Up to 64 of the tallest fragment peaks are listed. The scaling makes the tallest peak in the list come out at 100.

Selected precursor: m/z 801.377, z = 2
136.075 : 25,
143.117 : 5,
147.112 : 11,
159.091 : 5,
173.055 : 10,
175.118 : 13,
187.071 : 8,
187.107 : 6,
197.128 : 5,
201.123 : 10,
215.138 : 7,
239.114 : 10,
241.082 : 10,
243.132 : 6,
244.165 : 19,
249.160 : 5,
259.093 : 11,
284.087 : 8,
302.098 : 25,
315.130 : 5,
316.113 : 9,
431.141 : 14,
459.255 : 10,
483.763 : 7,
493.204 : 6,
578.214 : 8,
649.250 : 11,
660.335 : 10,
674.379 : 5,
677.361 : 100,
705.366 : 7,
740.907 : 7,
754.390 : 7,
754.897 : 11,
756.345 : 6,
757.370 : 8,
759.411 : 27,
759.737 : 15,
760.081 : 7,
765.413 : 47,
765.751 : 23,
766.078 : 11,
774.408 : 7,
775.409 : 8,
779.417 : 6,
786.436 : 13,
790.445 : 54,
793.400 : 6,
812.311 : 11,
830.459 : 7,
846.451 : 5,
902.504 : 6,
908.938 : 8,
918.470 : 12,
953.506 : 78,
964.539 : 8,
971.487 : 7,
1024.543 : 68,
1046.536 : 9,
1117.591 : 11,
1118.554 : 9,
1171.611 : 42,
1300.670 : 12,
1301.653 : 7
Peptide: DGEEFAYLPYIER (0.99)
Calculated mass: 1600.7409 Da; Explained intensity: 56%; Cleavages seen: 8 of 12; Protein: Beta sliding clamp (dnaN, C0CT01); Residues the ladder does not order: D1-G2, P9-E12
Annotation: 175.118 = y1+; 677.361 = y5+; 790.445 = y6+; 953.506 = y7+; 1024.543 = y8+; 1171.611 = y9+; 1300.670 = y10+; 173.055 = b2+; 302.098 = b3+; 431.141 = b4+; 578.214 = b5+; 649.250 = b6+; 812.311 = b7+; 660.335 = y5-NH3+; 284.087 = b3-H2O+; 187.071 = GE internal; 215.138 = IE-CO internal; 241.082 = EE-H2O internal; 243.132 = IE internal; 259.093 = EE internal; 316.113 = GEE internal; 136.075 = imm(Y)

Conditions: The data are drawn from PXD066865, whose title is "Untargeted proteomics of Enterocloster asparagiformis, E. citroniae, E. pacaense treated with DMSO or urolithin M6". Recorded for this sample: material: cell lysate; treatment: vehicle (DMSO); time: 4 h. The protein sample was treated with trypsin for digestion. Analysis was carried out on Orbitrap Fusion.